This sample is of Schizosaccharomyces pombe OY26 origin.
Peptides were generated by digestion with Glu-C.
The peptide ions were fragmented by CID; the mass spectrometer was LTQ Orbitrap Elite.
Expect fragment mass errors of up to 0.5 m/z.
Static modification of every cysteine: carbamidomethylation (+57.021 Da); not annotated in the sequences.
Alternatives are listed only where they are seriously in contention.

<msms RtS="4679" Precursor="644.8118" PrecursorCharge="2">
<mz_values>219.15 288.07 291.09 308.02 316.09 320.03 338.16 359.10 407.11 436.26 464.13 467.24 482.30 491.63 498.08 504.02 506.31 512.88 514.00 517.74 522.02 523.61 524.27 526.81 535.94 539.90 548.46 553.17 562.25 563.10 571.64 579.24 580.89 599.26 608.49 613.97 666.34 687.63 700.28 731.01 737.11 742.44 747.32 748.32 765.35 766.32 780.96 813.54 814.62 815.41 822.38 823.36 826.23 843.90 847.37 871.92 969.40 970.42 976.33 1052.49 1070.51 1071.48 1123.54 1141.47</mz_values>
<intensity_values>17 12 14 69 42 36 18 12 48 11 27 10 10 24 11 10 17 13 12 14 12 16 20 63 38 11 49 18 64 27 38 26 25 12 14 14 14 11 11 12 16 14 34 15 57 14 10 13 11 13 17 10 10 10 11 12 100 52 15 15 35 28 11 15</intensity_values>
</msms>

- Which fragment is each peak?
  m/z 219.15: y_2
m/z 320.03: y_3
m/z 467.24: y_4
m/z 524.27: y_5
m/z 535.94: b_11(2+)
m/z 579.24: b_6
m/z 666.34: b_7
m/z 747.32: b_8-H2O
m/z 748.32: b_8-H2O M+1
m/z 765.35: b_8
m/z 766.32: b_8 M+1
m/z 822.38: b_9
m/z 823.36: b_9 M+1
m/z 847.37: y_8
m/z 969.40: b_10
m/z 970.42: b_10 M+1
m/z 1052.49: b_11-H2O
m/z 1070.51: b_11
m/z 1071.48: b_11 M+1
m/z 1123.54: b_12-H2O
m/z 1141.47: b_12

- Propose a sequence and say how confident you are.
  - AADALHSVGFTAE [0.99]

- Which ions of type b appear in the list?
  b6, b7, b8, b9, b10, b11 and b12.